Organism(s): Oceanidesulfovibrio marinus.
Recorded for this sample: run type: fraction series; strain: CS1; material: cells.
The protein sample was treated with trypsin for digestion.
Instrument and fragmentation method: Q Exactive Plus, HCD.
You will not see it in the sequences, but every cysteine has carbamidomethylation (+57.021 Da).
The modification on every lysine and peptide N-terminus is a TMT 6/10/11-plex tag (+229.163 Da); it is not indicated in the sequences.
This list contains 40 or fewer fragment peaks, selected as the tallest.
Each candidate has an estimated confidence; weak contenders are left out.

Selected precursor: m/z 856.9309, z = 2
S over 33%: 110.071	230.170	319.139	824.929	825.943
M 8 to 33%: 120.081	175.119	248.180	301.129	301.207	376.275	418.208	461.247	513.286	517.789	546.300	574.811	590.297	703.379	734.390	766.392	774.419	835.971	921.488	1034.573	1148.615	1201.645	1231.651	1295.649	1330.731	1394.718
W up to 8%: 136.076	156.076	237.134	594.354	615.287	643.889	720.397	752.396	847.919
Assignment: SGTDIAFLGGM[Oxidation]VHY
Match confidence: 99%
Monoisotopic mass: 1711.8442 Da
Precursor error: +1.8 ppm
Explained intensity: 67%
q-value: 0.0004
From protein: Formate dehydrogenase-N subunit alpha (fdnG, A0ABX6NIA5)
Marked peaks:
  824.929 prec-CH4SO++
  110.071 Imm-H
  319.139 y2+
  230.170 cleaved tag
  590.297 b4+
  774.419 b6+
  921.488 b7+
  1034.573 b8+
  120.081 Imm-F
  301.129 y2-H2O+
  1231.651 b11-CH4SO+
  766.392 b13++
  703.379 b5+
  1148.615 b10+
  1394.718 b12+
  418.208 y3+
  1295.649 b11+
  136.076 Imm-Y
  237.134 int(VH)
  615.287 y6-CH4SO+
  847.919 prec-H2O++